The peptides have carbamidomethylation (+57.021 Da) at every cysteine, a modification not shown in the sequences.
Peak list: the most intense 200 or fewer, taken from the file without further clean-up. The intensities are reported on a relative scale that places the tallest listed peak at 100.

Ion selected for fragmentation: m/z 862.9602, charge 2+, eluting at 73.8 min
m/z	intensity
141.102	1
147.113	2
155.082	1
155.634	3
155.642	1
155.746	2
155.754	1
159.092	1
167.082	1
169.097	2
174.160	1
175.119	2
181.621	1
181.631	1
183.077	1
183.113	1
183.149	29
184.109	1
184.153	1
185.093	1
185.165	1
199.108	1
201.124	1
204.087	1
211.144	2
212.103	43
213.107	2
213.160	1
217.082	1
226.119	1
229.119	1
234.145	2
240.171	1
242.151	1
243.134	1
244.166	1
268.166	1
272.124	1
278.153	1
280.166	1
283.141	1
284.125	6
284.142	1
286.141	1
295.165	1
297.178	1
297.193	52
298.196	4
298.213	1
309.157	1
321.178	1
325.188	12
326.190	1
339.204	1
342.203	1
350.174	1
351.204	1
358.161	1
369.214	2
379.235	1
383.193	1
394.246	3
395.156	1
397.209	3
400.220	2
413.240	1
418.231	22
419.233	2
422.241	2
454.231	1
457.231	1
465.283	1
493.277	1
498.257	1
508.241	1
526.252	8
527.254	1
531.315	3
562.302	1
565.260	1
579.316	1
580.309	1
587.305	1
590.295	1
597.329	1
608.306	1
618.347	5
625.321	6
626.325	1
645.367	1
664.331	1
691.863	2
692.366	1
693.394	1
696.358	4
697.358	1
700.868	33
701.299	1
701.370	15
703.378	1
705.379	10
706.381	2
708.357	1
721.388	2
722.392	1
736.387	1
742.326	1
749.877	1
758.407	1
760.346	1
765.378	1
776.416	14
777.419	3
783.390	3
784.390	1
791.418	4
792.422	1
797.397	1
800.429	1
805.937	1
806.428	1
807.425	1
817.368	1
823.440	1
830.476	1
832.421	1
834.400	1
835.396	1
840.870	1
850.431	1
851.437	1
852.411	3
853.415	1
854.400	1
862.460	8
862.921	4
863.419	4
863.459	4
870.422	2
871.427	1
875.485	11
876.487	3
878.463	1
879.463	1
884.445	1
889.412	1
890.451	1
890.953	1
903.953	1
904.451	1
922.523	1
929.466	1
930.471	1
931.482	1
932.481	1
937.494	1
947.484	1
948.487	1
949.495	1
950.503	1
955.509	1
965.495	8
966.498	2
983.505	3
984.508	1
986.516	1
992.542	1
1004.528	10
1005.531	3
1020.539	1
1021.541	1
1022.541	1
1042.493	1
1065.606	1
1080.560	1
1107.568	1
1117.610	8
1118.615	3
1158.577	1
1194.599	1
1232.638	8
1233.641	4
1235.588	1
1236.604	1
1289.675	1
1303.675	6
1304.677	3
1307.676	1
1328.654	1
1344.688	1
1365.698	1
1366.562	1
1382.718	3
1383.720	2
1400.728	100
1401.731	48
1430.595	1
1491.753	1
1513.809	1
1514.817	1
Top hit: GGPIPADLEVASSLPSSK, probability 0.99
Modified residues: none
Elemental formula: C75H125N19O27
Precursor mass error: +3.8 ppm
Explained intensity: 82%
Cleavages seen: 16 of 17
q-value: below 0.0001
Neutral mass: 1723.906 Da
Order taken from the database: none
Annotation: 141.102 -> PA-CO internal, 147.113 -> y1, 155.082 -> GP internal, 167.082 -> PS-H2O internal, 169.097 -> PA internal, 183.113 -> SL-H2O internal, 183.149 -> PI-CO internal, 184.109 -> a3, 184.153 -> PI-CO internal 13C, 185.093 -> PS internal, 201.124 -> SL internal, 211.144 -> PI internal, 212.103 -> b3, 213.107 -> b3 13C, 229.119 -> DL internal, 234.145 -> y2, 243.134 -> LE internal, 268.166 -> GPI internal, 272.124 -> PSS internal, 284.125 -> PAD internal, 297.193 -> a4, 298.196 -> a4 13C, 321.178 -> y3, 325.188 -> b4, 326.190 -> b4 13C, 342.203 -> LEV internal, 358.161 -> DLE internal, 379.235 -> PIPA internal, 394.246 -> a5, 397.209 -> IPAD internal, 400.220 -> y4-H2O, 413.240 -> LEVA internal, 418.231 -> y4, 419.233 -> y4 13C, 422.241 -> b5, 457.231 -> DLEV internal, 465.283 -> a6, 493.277 -> b6, 526.252 -> PADLE internal, 527.254 -> PADLE internal 13C, 531.315 -> y5, 580.309 -> a7, 590.295 -> b7-H2O, 608.306 -> b7, 618.347 -> y6, 625.321 -> PADLEV internal, 626.325 -> PADLEV internal 13C, 691.863 -> y14-H2O²⁺, 692.366 -> y14-H2O²⁺ 13C, 693.394 -> a8, 700.868 -> y14²⁺, 701.370 -> y14²⁺ 13C, 703.378 -> b8-H2O, 705.379 -> y7, 706.381 -> y7 13C, 721.388 -> b8, 722.392 -> b8 13C, 758.407 -> y8-H2O, 776.416 -> y8, 777.419 -> y8 13C, 805.937 -> y16²⁺, 832.421 -> b9-H2O, 850.431 -> b9, 851.437 -> b9 13C, 875.485 -> y9, 876.487 -> y9 13C, 931.482 -> b10-H2O, 932.481 -> b10-H2O 13C, 949.495 -> b10, 950.503 -> b10 13C, 986.516 -> y10-H2O, 992.542 -> a11, 1004.528 -> y10, 1005.531 -> y10 13C, 1020.539 -> b11, 1107.568 -> b12, 1117.610 -> y11, 1118.615 -> y11 13C, 1194.599 -> b13, 1232.638 -> y12, 1233.641 -> y12 13C, 1289.675 -> b14-H2O, 1303.675 -> y13, 1304.677 -> y13 13C, 1307.676 -> b14, 1382.718 -> y14-H2O, 1383.720 -> y14-H2O 13C, 1400.728 -> y14, 1401.731 -> y14 13C, 1513.809 -> y15, 1514.817 -> y15 13C

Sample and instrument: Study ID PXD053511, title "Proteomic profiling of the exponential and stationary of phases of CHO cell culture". Sampled organism(s): Cricetulus griseus. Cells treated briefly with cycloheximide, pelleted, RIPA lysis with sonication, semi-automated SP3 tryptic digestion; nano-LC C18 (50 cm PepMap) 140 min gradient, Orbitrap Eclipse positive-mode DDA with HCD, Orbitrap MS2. Conditions of this sample: strain: CHO-K1GS (non-antibody producing); material: cell pellet; medium: CD FortiCHO with 4 mM L-glutamine; treatment: cycloheximide before harvest; dose: 100 µg/ml for 5 min; time: 96 h (exponential phase). Protease used: trypsin. Run on Orbitrap Eclipse, fragmented with HCD.